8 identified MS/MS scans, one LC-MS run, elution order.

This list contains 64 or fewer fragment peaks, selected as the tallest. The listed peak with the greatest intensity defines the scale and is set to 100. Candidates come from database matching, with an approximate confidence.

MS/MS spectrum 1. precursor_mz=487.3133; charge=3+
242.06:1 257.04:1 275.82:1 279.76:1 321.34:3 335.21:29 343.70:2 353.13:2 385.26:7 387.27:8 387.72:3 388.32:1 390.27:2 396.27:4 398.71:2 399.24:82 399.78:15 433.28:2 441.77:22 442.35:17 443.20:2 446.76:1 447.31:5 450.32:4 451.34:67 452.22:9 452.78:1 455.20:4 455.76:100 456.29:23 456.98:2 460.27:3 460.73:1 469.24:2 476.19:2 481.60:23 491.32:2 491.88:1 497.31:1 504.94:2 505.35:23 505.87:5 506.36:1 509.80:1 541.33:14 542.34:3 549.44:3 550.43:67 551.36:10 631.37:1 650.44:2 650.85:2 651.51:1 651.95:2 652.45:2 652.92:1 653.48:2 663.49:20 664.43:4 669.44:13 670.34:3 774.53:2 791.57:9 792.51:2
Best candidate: (tmtpro)-HVQQLVK(tmtpro)
Reliability: 0.99
Elemental formula: C54[13C]14H116N14[15N]4O16
Calculated mass: 1458.9168 Da
Bond coverage: 6 of 6
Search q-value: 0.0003
Ions assigned:
451.34	y1
550.43	y2
663.49	y3
791.57	y4
396.27	y4(2+)
460.27	y5(2+)
442.35	b1
541.33	b2
669.44	b3
335.21	b3(2+)
399.24	b4(2+)
455.76	b5(2+)
505.35	b6(2+)
481.60	precursor-H2O(3+)
443.20	b1 isotope
452.22	y1 isotope
542.34	b2 isotope
551.36	y2 isotope
664.43	y3 isotope
670.34	b3 isotope
792.51	y4 isotope

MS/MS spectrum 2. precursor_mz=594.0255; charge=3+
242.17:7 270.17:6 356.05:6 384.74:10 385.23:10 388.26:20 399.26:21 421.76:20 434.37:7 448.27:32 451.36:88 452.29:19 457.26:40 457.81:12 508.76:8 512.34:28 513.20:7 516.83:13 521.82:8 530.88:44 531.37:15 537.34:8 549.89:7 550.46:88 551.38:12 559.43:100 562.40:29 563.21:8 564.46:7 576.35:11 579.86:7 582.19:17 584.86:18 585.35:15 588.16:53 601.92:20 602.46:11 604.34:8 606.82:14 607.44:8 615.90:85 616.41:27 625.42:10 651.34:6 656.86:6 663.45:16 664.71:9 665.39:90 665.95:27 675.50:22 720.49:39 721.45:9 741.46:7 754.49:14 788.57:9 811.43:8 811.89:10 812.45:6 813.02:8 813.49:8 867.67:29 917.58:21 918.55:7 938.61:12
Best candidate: (tmtpro)-EVAHTAFGLVK(tmtpro)
Reliability: 0.99
Elemental formula: C70[13C]14H136N16[15N]4O21
Calculated mass: 1779.0540 Da
Bond coverage: 8 of 10
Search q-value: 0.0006
Ions assigned:
451.36	y1
550.46	y2
663.45	y3
720.49	y4
867.67	y5
938.61	y6
604.34	b3
741.46	b4
421.76	b5(2+)
457.26	b6(2+)
530.88	b7(2+)
559.43	b8(2+)
615.90	b9(2+)
665.39	b10(2+)
579.86	y8-H2O(2+)
448.27	b6-H2O(2+)
521.82	b7-H2O(2+)
576.35	a3
588.16	precursor-H2O(3+)
452.29	y1 isotope
551.38	y2 isotope
721.45	y4 isotope

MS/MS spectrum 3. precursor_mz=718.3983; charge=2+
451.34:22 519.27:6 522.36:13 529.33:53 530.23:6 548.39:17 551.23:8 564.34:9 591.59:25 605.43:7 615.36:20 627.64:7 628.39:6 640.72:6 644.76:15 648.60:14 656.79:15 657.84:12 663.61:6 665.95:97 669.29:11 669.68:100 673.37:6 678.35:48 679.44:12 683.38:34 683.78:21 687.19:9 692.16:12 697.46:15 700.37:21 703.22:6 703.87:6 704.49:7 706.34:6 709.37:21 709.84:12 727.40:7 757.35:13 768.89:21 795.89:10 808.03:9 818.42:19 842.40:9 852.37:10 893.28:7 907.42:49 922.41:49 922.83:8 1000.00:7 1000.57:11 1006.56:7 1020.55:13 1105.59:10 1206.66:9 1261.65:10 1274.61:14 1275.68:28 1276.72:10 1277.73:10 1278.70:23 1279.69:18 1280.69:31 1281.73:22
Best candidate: (tmtpro)-MNELDVVGVR
Reliability: 0.99
Elemental formula: C55[13C]7H107N15[15N]2O19S
Calculated mass: 1434.7825 Da
Bond coverage: 6 of 9
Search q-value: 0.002
Ions assigned:
529.33	y5
757.35	y7
1000.57	y9
907.42	b5
1006.56	b6
1105.59	b7
1261.65	b9
522.36	a2
709.37	precursor-H2O(2+)
530.23	y5 isotope

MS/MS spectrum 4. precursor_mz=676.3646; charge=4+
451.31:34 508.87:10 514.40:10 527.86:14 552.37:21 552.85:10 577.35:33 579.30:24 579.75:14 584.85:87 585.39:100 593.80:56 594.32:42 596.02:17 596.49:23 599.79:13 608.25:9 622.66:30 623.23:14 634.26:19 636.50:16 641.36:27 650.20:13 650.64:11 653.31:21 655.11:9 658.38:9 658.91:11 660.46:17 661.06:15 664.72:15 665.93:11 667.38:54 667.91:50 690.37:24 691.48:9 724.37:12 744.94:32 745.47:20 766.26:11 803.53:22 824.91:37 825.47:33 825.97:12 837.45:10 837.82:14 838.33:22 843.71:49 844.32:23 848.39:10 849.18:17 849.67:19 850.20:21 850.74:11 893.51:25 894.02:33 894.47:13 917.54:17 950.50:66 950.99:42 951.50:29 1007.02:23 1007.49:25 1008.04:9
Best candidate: (tmtpro)-GNTLLNHC(cam)GIRPDLLAYTVDR
Reliability: 0.99
Elemental formula: C111[13C]7H193N33[15N]2O35S
Calculated mass: 2701.4295 Da
Bond coverage: 11 of 20
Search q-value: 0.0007
Ions assigned:
653.31	y5
724.37	y6
837.45	y7
950.50	y8
744.94	y13(2+)
824.91	y14(2+)
893.51	y15(2+)
1007.02	y17(2+)
577.35	b3
690.37	b4
803.53	b5
917.54	b6
527.86	b7(2+)
843.71	b20(3+)
691.48	b4 isotope

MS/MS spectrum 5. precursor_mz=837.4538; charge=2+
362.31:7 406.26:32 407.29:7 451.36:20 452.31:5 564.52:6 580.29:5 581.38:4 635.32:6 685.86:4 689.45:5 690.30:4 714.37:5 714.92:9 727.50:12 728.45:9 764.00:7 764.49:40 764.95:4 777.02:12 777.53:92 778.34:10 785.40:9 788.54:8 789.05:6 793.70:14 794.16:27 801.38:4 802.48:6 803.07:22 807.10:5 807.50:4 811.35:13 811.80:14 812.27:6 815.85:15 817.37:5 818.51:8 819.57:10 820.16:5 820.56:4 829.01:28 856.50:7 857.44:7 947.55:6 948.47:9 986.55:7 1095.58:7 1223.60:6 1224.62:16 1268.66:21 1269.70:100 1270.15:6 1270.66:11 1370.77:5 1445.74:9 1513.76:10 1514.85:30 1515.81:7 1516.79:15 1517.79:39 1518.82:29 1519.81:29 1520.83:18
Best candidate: (tmtpro)-TPWEEFEK(tmtpro)
Reliability: 0.90
Elemental formula: C66[13C]14H118N12[15N]4O22
Calculated mass: 1672.8958 Da
Bond coverage: 6 of 7
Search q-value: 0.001
Ions assigned:
451.36	y1
580.29	y2
727.50	y3
856.50	y4
1268.66	y7
406.26	b1
689.45	b3
818.51	b4
947.55	b5
1223.60	b7
407.29	b1 isotope
452.31	y1 isotope

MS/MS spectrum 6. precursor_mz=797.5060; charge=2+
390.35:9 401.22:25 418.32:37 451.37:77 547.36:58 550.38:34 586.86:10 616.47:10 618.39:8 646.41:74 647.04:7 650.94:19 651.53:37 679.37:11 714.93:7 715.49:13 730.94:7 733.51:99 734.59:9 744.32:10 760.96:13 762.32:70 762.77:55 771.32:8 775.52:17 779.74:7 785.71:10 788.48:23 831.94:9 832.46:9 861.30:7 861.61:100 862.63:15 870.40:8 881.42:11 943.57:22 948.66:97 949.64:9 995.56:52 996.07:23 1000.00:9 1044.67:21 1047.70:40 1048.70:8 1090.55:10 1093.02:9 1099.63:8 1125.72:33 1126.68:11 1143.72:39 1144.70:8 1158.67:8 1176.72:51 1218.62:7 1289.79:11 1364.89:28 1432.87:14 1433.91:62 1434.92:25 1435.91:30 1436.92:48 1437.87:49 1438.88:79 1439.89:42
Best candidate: (tmtpro)-LEVSPLTVK(tmtpro)
Reliability: 0.99
Elemental formula: C61[13C]14H130N12[15N]4O20
Calculated mass: 1592.9998 Da
Bond coverage: 7 of 8
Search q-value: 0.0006
Ions assigned:
451.37	y1
550.38	y2
651.53	y3
861.61	y5
948.66	y6
1047.70	y7
1176.72	y8
418.32	b1
547.36	b2
646.41	b3
733.51	b4
943.57	b6
1044.67	b7
1143.72	b8
1158.67	y8-H2O
715.49	b4-H2O
1125.72	b8-H2O
390.35	a1
618.39	a3
788.48	precursor-H2O(2+)
734.59	b4 isotope
862.63	y5 isotope
949.64	y6 isotope
1048.70	y7 isotope
1126.68	b8-H2O isotope
1144.70	b8 isotope

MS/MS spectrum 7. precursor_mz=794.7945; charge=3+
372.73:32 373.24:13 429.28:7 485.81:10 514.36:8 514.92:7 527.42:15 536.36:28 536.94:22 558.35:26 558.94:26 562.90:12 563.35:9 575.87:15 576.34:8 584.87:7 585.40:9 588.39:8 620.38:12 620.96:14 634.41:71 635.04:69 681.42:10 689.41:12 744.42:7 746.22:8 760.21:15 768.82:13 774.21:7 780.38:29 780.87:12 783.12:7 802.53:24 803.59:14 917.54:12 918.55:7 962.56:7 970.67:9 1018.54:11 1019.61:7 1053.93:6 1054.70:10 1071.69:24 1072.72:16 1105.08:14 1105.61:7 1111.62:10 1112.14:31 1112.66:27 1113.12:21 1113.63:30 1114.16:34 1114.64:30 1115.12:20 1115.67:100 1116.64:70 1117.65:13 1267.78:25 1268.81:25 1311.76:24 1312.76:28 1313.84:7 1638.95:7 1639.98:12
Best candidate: (tmtpro)-ARPDLLTPVPTDLTQLATR
Reliability: 0.99
Elemental formula: C99[13C]7H181N27[15N]2O32
Calculated mass: 2381.3603 Da
Bond coverage: 12 of 18
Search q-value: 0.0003
Ions assigned:
588.39	y5
689.41	y6
802.53	y7
917.54	y8
1018.54	y9
1115.67	y10
558.35	y10(2+)
1311.76	y12
1638.95	y15
744.42	b4
372.73	b4(2+)
429.28	b5(2+)
970.67	b6
485.81	b6(2+)
1071.69	b7
536.36	b7(2+)
584.87	b8(2+)
1267.78	b9
634.41	b9(2+)
1105.08	b18(2+)
514.36	b2-H2O
803.59	y7 isotope
918.55	y8 isotope
1019.61	y9 isotope
1072.72	b7 isotope
1116.64	y10 isotope
1268.81	b9 isotope

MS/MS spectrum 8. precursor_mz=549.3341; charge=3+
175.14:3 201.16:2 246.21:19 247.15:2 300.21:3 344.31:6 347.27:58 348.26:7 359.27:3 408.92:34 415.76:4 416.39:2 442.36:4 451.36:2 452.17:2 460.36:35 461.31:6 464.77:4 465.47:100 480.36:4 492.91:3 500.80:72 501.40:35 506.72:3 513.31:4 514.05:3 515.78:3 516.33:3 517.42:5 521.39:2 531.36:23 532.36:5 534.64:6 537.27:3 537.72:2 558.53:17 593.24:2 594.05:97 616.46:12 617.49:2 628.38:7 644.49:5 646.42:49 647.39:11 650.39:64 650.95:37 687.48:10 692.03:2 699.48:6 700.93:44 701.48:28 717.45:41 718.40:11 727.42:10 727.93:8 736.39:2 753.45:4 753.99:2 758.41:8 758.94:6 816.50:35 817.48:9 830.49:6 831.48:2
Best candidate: (tmtpro)-IVVAELADALTAR
Reliability: 0.99
Elemental formula: C67[13C]7H129N17[15N]2O22
Calculated mass: 1644.9735 Da
Bond coverage: 11 of 12
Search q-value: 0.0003
Ions assigned:
175.14	y1
246.21	y2
347.27	y3
460.36	y4
531.36	y5
646.42	y6
717.45	y7
359.27	y7(2+)
830.49	y8
415.76	y8(2+)
480.36	y9(2+)
515.78	y10(2+)
517.42	b2
616.46	b3
687.48	b4
816.50	b5
465.47	b6(2+)
500.80	b7(2+)
558.53	b8(2+)
594.05	b9(2+)
650.39	b10(2+)
700.93	b11(2+)
442.36	y4-H2O
628.38	y6-H2O
727.42	b12-H2O(2+)
461.31	y4 isotope
532.36	y5 isotope
617.49	b3 isotope
647.39	y6 isotope
718.40	y7 isotope
817.48	b5 isotope
831.48	y8 isotope

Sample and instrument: Sampled organism(s): Streptomyces formicae. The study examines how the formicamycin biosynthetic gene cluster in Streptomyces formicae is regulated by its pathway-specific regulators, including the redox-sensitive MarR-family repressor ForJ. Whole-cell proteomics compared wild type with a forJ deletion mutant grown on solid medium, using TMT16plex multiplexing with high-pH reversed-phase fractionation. Recorded for this sample: material: whole-cell biomass; medium: SFM agar; time: 5 days growth. The peptides come from proteins digested with trypsin. MS/MS on Orbitrap Eclipse, fragmentation by CID. Fragment masses are of low resolution, good to about 0.5 m/z.